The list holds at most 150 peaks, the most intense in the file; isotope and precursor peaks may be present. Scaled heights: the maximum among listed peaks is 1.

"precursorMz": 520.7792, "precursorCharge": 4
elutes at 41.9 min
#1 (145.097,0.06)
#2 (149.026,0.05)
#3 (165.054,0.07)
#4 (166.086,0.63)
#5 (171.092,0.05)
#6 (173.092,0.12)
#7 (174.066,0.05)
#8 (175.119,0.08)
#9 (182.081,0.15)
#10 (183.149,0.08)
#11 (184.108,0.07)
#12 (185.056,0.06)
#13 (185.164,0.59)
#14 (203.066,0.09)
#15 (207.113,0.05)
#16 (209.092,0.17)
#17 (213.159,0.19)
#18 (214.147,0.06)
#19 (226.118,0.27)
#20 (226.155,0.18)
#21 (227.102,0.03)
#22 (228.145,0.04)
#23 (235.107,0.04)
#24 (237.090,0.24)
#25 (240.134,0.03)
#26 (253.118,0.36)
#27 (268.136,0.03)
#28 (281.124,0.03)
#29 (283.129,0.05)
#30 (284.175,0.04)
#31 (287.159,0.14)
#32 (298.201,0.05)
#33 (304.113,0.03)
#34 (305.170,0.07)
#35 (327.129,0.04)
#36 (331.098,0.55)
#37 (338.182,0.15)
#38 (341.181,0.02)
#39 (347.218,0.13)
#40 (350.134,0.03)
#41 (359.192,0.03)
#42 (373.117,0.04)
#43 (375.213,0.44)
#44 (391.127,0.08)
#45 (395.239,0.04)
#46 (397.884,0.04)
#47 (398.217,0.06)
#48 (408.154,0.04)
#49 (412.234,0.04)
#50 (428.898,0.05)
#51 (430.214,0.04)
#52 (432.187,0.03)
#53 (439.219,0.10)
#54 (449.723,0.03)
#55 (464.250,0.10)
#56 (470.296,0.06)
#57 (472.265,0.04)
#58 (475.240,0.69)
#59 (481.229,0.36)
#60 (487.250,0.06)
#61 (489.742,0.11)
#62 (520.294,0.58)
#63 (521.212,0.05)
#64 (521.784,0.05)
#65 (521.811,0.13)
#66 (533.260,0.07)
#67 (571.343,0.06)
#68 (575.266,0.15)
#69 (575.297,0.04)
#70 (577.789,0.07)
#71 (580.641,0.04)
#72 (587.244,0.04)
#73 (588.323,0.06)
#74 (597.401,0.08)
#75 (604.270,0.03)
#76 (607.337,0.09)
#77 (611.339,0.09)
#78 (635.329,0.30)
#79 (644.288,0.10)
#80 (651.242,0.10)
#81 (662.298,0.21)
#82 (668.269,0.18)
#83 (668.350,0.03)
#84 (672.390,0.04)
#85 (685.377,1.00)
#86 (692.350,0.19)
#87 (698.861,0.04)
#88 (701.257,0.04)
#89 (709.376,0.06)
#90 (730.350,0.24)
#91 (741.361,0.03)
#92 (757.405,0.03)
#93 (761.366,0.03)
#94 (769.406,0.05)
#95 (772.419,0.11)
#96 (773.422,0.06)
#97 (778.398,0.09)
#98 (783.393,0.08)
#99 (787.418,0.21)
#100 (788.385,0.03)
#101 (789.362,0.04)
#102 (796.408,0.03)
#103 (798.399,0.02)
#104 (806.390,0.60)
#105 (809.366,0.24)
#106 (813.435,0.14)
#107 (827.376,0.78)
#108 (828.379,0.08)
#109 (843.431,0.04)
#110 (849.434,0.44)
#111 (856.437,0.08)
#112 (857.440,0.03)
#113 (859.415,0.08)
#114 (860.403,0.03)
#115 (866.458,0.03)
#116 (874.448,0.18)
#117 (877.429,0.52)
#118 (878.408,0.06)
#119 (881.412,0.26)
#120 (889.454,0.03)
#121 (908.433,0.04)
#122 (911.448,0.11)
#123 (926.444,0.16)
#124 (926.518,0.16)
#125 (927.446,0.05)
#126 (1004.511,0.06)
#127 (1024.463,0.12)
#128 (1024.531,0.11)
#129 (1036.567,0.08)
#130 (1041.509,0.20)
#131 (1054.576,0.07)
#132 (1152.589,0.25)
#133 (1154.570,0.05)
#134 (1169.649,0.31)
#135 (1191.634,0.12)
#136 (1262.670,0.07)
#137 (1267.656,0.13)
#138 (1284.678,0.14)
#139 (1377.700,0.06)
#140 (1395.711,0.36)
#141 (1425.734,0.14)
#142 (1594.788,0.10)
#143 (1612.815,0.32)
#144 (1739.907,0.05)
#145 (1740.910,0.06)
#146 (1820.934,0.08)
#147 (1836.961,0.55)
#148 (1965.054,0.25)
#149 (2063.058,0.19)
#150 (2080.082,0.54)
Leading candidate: DKPKWYAHQLQPIHYR
Probability correct: 99%
Elemental formula: C98H142N28O23
Precursor error: +3.6 ppm
Matched intensity: 27%
Bond coverage: 14 of 15
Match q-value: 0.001
Source protein: MAP kinase-activating death domain protein (MADD, Q8WXG6)
Location: 578-593
Neutral mass: 2079.088 Da
Order taken from the database: K4-W5
Fragment assignments: b3 2+ 171.092, y1 175.119, b2-H2O 226.118, b2-NH3 227.102, y2 338.182, b3 341.181, y9 3+ 397.884, internal-PKW 412.234, y3 475.240, internal-PKWY 575.297, b9 2+ 577.789, y13 3+ 580.641, y4 588.323, y5-NH3 668.350, y5 685.377, internal-PKWYAH 783.393, y6-NH3 796.408, y6 813.435, b7 889.454, y7 926.518, y8 1054.576, b9 1154.570, y9 1191.634, y10 1262.670, b10 1267.656, b11-H2O 1377.700, b11 1395.711, y11 1425.734, y12-NH3 1594.788, y13 1739.907, y13 M+1 1740.910, y14 1836.961, y15 1965.054, p 2080.082

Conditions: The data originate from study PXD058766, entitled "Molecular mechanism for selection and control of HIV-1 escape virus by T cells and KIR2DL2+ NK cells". Organisms in this study: Homo sapiens and Human immunodeficiency virus 1. Recorded for this sample: strain: CD4.221-C*12:02; material: B lymphoblastoid cells; treatment: HIV-1 NL4-3 infection; genotype: virus wild type; time: 3 days post infection; extract: HLA class I peptides (W6/32 immunoprecipitation); fraction: odd fraction pool. Which protease was used? None; the peptides were measured undigested. Spectra were acquired on Q Exactive HF.